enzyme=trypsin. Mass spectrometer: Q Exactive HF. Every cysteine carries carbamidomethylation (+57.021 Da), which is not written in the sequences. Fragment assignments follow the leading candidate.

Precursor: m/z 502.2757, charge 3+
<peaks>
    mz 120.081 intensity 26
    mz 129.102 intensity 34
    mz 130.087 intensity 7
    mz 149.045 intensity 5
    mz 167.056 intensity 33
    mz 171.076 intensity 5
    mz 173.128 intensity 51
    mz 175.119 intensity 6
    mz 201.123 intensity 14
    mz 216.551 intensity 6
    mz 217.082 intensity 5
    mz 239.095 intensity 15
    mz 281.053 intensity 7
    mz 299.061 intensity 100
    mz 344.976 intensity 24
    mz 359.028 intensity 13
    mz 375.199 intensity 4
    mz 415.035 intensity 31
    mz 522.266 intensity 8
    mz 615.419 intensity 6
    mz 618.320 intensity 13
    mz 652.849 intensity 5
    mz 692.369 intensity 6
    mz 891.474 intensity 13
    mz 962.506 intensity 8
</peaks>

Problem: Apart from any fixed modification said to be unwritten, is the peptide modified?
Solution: None to report.

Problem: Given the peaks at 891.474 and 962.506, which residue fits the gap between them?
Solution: Delta = 71.032; match: alanine (A) (residue mass 71.037).

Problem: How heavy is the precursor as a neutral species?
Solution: 1503.805 Da, from (m/z − 1.00728) × 3.

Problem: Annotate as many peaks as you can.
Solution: 120.081 F immonium | 173.128 a2 | 175.119 y1 | 201.123 b2 | 375.199 y3 | 522.266 y4 | 652.849 y12(2+) | 692.369 y6 | 891.474 y8 | 962.506 y9

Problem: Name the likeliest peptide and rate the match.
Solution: TVVDKAAQAVFAER (confident, 99%)

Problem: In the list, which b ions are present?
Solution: b2.

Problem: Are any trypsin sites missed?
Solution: The enzyme failed to cut after K5, giving a count of 1.